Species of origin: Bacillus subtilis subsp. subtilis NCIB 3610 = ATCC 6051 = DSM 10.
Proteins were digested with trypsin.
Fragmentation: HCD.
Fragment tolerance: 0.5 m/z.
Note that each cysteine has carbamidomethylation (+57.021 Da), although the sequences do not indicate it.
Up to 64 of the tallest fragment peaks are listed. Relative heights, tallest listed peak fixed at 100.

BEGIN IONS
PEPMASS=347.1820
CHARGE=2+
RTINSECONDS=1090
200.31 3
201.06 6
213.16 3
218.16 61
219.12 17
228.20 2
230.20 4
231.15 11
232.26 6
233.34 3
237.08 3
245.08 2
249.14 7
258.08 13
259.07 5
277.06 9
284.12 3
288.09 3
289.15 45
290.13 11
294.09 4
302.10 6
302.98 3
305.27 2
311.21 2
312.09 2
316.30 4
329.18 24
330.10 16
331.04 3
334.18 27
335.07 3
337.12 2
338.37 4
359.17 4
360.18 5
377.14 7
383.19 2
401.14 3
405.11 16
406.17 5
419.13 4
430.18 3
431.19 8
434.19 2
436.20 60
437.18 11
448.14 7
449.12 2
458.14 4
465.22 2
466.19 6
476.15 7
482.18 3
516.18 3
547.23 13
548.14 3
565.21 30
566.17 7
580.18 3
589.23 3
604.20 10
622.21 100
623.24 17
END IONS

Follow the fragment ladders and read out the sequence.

The neutral mass of the precursor (m/z 347.1820, 2+) is 692.349 Da.

The y ladder begins at 19.018 (water plus a proton) and is read from the C-terminus:
y2 218.16: +199.14 = a gap, perhaps A + K/Q
y3 289.15: +70.99 = A
y4 436.20: +147.05 = F
y5 565.21: +129.01 = E
y6 622.21: +57.00 = G
Delta (MH+ - last y): 71.15 = A

b series, N-terminal residue first, counted from a proton (1.007):
b 258.08: +257.07 = a gap, perhaps A + W, or C(+57.02) + P, or E + K/Q, or R + T
b 405.11: +147.03 = F
b 476.15: +71.04 = A
b 547.23: +71.08 = A
Delta (MH+ - H2O - last b): 128.12 = K/Q

Calculated mass 692.349 Da; matched peptide AGEFAAK. Note that the steps do not separate K from Q.

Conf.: very strong
Interpreted peaks: [(218.16, "y2"), (289.15, "y3"), (436.20, "y4"), (565.21, "y5"), (622.21, "y6"), (258.08, "b3"), (405.11, "b4"), (476.15, "b5"), (547.23, "b6"), (201.06, "y2-17"), (419.13, "y4-17"), (604.20, "y6-18"), (458.14, "b5-18"), (406.17, "b4 M+1"), (437.18, "y4 M+1"), (566.17, "y5 M+1"), (623.24, "y6 M+1")]